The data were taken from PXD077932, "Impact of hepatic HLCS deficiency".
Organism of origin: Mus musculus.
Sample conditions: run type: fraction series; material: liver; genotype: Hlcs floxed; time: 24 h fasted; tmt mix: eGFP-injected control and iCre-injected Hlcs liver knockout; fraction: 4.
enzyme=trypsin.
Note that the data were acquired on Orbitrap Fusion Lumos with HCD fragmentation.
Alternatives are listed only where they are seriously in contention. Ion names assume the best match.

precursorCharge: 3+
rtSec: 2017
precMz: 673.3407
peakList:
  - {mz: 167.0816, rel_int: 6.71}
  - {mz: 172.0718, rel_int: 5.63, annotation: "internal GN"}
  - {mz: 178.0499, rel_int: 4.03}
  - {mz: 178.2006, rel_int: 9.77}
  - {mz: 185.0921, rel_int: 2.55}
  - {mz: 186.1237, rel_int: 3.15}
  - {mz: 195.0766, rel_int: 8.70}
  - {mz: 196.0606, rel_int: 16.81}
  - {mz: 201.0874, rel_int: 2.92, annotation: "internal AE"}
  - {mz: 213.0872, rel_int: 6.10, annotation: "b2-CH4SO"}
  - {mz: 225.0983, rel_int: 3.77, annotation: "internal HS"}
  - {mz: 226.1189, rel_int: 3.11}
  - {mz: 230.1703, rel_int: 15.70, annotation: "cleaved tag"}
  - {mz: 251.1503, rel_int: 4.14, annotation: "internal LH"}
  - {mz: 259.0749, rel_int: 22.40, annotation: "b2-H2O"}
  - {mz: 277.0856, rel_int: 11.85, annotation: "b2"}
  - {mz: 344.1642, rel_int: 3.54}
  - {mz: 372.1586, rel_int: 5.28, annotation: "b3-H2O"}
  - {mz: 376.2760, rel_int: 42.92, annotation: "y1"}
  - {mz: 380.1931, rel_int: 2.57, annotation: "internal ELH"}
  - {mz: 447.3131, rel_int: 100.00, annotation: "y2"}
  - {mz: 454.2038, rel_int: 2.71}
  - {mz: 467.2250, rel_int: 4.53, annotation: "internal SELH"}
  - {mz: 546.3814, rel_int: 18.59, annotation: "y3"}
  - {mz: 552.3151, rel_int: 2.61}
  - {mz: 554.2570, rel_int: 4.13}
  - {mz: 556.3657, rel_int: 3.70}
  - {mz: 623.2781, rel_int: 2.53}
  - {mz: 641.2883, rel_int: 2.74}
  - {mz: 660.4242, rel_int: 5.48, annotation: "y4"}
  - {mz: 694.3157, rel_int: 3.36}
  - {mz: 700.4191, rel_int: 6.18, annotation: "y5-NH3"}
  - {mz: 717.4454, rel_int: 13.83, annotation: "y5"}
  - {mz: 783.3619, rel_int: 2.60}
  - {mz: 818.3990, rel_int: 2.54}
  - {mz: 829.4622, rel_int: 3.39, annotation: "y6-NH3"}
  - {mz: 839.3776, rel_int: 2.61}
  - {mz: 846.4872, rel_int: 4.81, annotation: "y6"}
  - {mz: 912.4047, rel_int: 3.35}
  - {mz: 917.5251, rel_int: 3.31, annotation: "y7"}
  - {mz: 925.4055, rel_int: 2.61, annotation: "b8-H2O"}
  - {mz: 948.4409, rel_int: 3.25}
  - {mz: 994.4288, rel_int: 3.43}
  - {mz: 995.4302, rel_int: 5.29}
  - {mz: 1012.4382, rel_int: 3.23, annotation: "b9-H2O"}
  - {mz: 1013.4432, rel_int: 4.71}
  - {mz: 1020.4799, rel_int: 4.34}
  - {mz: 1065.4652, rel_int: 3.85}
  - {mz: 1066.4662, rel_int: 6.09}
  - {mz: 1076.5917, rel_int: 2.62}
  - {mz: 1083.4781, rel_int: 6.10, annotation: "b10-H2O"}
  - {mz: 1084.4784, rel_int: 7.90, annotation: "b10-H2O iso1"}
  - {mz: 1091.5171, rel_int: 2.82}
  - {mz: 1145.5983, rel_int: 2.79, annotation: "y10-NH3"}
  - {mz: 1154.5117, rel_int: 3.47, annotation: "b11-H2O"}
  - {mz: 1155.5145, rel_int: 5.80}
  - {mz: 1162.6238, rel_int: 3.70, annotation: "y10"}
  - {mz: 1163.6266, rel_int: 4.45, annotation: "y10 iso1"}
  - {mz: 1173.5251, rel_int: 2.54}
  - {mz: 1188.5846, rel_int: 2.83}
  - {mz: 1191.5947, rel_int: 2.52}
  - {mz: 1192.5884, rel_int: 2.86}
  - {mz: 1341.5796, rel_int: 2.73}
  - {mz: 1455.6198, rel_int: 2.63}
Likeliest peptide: EM[Oxidation]ISELHSSAAEGNVAK[TMT6plex] [99%]
Monoisotopic mass: 2016.9989 Da | From protein: NAD-capped RNA hydrolase NUDT12 (Nudt12, Q9DCN1) | Neutral mass: 2017.000 Da | Stretches of unproven order: E1-M2, I3-H7, S8-A10